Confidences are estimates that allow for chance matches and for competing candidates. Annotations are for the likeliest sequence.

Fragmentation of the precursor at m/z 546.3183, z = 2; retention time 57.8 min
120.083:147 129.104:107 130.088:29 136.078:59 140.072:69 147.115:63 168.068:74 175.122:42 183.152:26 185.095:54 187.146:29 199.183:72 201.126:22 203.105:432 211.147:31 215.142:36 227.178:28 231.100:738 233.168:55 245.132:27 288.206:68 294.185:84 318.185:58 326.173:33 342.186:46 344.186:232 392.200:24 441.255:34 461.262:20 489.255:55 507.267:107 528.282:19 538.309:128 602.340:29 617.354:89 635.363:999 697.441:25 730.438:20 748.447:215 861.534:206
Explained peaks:
  147.12 y1 +K
  294.19 y2 +F
  129.10 y1-H2O
  130.09 y1-NH3
  120.08 imm. F
Interpretation: [+42.0106]-MGLLKRGFK
Confidence: 55%
Competing matches: nothing close
Measured neutral mass: 1090.622 Da

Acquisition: The analysed material came from Homo sapiens. For digestion, trypsin was used. For these spectra the fragmentation method was HCD.